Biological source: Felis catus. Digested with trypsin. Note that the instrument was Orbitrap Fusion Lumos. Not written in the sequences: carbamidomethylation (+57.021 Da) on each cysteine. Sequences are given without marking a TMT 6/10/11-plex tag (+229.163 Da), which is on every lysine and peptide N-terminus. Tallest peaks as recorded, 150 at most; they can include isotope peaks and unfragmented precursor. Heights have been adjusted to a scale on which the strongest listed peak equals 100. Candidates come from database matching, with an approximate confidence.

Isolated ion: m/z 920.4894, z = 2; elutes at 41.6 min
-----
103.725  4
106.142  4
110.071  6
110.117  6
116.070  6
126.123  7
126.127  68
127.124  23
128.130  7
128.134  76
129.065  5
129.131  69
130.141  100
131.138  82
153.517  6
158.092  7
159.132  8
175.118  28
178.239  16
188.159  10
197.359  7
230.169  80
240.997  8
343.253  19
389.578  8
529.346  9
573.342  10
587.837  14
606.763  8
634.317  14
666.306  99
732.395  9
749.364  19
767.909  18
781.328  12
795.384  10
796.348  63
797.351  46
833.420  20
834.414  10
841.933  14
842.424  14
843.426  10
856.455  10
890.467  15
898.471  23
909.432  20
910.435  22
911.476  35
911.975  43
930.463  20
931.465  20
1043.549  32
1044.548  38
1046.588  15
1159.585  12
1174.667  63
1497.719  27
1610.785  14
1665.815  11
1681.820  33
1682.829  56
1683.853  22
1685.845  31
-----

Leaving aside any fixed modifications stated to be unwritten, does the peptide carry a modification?
No, none to report.

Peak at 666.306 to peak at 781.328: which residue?
The gap is 115.022, which matches aspartate (D), residue mass 115.027.

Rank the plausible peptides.
LTEKEDTGMAMR
Confidence in the match: 0.99

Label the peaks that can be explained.
- y1, 175.12
- y6, 666.31
- y7, 781.33
- y9 2+, 634.32
- y11, 1497.72
- y11 2+, 749.36
- b1, 343.25
- b3, 573.34
- b6, 1174.67
- b6 2+, 587.84
- b9 2+, 732.40
- b10 2+, 767.91
- y1-NH3, 158.09
- precursor-H2O 2+, 911.48
- precursor-NH3 2+, 911.98
- intact tag, 230.17
- reporter ion, 126.12
- reporter ion, 126.13
- reporter ion, 127.12
- reporter ion, 128.13
- reporter ion, 128.13
- reporter ion, 129.13
- reporter ion, 130.14
- reporter ion, 131.14